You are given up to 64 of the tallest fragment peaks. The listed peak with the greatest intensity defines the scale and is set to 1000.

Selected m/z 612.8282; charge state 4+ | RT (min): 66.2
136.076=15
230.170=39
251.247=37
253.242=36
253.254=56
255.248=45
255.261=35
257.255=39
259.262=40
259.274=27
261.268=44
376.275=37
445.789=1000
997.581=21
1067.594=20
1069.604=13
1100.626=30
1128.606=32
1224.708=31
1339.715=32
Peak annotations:
376.275	y1
997.581	b5
1128.606	b6
1339.715	b8
1100.626	a6
136.076	imm. Y
230.170	intact tag
Top hit: (tmt)-K(tmt)SHEGMPNYENNNVK(tmt) 90%
Monoisotopic mass: 2447.2836 Da
Precursor mass error: +0.0 ppm
Explained intensity: 13%
Bonds covered: 4 of 14
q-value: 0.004
Source protein: DnaJ homolog subfamily B member 11 (MGAL_10B002755, A0A8B6DP55)
Protein positions: 302-316
Species: Mytilus galloprovincialis
Observed mass: 2447.284 Da
Residues the ladder does not order: K1-G5, P7-N8, Y9-V14

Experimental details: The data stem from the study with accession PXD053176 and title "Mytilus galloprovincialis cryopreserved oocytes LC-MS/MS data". Organism: Mytilus galloprovincialis. Conditions of this sample: material: oocytes; multiplexed conditions: seawater control, DMSO 1.5 M, ethylene glycol 1.5 M, each cryoprotectant with flash freezing or monitored slow freezing; fraction: 4. Proteolysis was carried out with trypsin. The peptides were measured on LTQ Orbitrap Elite.